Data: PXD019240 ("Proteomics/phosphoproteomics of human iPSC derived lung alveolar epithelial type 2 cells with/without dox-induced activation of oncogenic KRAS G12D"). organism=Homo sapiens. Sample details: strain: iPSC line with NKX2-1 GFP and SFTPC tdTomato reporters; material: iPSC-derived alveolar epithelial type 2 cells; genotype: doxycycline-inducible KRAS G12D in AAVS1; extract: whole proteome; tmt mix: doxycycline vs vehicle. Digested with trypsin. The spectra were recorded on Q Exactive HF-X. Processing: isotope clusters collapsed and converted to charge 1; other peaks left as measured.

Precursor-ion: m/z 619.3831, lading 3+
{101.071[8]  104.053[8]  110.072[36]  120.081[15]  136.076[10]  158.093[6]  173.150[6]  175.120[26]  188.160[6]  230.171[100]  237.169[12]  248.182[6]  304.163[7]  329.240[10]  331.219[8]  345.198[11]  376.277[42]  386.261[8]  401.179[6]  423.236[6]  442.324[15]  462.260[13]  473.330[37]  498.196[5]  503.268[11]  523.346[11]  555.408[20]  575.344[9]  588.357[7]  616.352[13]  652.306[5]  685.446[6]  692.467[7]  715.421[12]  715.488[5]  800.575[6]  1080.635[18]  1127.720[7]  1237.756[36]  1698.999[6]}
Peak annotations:
| m/z | ion |
|---|---|
| 101.071 | Imm-Q |
| 158.093 | y1-NH3 |
| 175.120 | y1 |
| 230.171 | intact tag |
| 715.488 | b2 |
| 800.575 | a3 |
| 1127.720 | b6 |
Top hit: (+229.16)-K(+229.16)QIAVEAQEILR
Confidence: good, 90%
Chemical formula: C77[13C]8H148N20[15N]2O23; Monoisotopic mass: 1855.1297 Da; Precursor mass error: -1.2 ppm; Explained intensity: 27%; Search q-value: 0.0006